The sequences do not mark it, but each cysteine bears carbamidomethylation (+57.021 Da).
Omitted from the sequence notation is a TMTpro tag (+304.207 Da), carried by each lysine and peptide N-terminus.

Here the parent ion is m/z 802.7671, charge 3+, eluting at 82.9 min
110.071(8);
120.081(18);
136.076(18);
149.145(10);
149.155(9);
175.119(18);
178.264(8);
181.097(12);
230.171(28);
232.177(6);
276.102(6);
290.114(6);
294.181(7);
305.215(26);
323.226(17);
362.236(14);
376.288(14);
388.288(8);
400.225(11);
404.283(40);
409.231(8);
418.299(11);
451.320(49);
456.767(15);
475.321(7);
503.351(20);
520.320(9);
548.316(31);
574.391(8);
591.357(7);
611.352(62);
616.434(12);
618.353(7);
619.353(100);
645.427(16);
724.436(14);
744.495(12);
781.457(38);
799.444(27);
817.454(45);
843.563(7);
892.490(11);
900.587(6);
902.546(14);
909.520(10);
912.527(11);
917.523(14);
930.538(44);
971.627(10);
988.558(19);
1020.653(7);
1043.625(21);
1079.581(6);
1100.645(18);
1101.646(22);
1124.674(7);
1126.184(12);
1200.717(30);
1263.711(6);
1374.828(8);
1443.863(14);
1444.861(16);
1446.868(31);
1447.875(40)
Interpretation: GWAPTLIGYSM(+15.99)QGLCK
Est. probability: 0.99
Not ruled out: nothing close
Mods: oxidation on M11
Chemical formula: C96[13C]14H174N22[15N]4O29S2
Theoretical neutral mass: 2405.2733 Da
Precursor mass error: +2.6 ppm
Matched intensity: 52%
Taxon: Mus musculus
Order not shown by the fragments: P4-T5, S10-M11
Peak assignments: 136.076 immonium Y | 276.102 int M(+15.99)Q | 305.215 whole tag | 362.236 b(1) | 451.320 y(1) | 520.320 a(2) | 548.316 b(2) | 591.357 a(3) | 611.352 y(2) | 619.353 b(3) | 724.436 y(3) | 781.457 y(4) | 799.444 b(5)-18 | 817.454 b(5) | 892.490 y(5)-17 | 902.546 a(6) | 909.520 y(5) | 912.527 b(6)-18 | 930.538 b(6) | 1043.625 b(7) | 1079.581 y(7)-64 | 1100.645 b(8) | 1101.646 b(8) isotope | 1263.711 b(9)

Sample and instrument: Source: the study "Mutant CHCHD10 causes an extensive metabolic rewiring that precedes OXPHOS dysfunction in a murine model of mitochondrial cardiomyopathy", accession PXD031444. The sample was obtained from Mus musculus. Sample details: material: heart. Cleaved with trypsin. The instrument in this experiment was Orbitrap Fusion Lumos; ions were fragmented by HCD.